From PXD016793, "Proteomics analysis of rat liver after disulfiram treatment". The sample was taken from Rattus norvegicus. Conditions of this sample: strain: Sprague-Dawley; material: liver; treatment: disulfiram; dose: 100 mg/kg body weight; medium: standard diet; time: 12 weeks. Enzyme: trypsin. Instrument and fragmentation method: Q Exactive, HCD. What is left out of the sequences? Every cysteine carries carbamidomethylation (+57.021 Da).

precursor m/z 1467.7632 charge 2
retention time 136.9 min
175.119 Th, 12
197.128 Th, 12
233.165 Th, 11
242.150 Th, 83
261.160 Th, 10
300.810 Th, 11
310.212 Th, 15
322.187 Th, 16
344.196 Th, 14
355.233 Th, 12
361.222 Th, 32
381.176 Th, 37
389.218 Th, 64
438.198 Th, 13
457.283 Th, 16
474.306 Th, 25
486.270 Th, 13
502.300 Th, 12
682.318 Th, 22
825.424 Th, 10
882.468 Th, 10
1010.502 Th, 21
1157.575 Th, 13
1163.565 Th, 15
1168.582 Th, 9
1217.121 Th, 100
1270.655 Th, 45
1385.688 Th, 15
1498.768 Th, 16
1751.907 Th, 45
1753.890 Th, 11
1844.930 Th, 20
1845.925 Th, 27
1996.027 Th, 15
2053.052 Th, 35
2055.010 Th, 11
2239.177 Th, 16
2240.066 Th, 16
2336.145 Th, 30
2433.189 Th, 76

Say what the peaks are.
175.119 y1 +R; 322.187 y2 +F; 825.424 y7; 1010.502 y10 +GGA; 1157.575 y11 +F; 1270.655 y12 +L; 1385.688 y13 +D; 1498.768 y14 +I; 1751.907 y17 +PGV; 1996.027 y19 +PF; 2053.052 y20 +G; 2336.145 y23 +PGE; 1168.582 y23++; 1217.121 y24++ +P; 242.150 b3 +GAL; 389.218 b4 +F; 502.300 b5 +L; 882.468 b9; 361.222 a4; 474.306 a5; 233.165 LF-CO internal; 261.160 LF internal; 381.176 PPGE internal; 438.198 PPGEG internal

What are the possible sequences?
#1 GALFLPPGEGPFPGVIDLFGGAGGLFEFR (firm)

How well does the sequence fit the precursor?
The error is +0.1 ppm relative to the theoretical m/z of 1467.7631.

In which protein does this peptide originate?
Bile acid-CoA:amino acid N-acyltransferase (Baat, Q63276), residues 149 to 177.